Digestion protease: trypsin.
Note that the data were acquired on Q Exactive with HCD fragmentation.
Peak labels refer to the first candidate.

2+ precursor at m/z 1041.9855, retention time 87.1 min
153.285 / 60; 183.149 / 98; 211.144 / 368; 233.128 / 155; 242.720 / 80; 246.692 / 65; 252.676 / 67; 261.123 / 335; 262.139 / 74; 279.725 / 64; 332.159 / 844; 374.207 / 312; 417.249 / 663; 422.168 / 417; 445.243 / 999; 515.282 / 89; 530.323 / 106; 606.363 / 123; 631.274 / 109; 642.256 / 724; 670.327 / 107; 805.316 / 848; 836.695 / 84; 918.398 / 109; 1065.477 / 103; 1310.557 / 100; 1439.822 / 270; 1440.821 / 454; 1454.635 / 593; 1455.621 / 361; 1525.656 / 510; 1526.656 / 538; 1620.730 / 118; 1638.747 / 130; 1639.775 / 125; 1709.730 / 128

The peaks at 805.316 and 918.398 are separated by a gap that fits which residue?
Subtraction gives 113.082, which matches the residue mass of leucine or isoleucine (L/I) (113.084).

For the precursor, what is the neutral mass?
The value is 2081.956 Da, the product of (m/z − 1.00728) and 2.

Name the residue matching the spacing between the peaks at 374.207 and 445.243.
Here the gap is 71.036, a match for alanine (A) with its residue mass of 71.037.

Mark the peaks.
m/z 183.15: a2
m/z 211.14: b2
m/z 233.13: int PY-CO
m/z 261.12: int PY
m/z 262.14: y2
m/z 332.16: int PYA
m/z 374.21: b3
m/z 417.25: a4
m/z 422.17: y3
m/z 445.24: b4
m/z 642.26: y5
m/z 805.32: y6
m/z 918.40: y7
m/z 1065.48: y8
m/z 1310.56: y11
m/z 1454.64: y13
m/z 1525.66: y14
m/z 1526.66: y14 iso1
m/z 1620.73: y15-H2O
m/z 1638.75: y15

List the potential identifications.
LPYAIAGSGSTFIYGYC[+57.0215]DK - 90%

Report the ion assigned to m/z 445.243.
m/z: 445.243 | Ion: b4 | Description: the first 4 residues (LPYA), charge 1+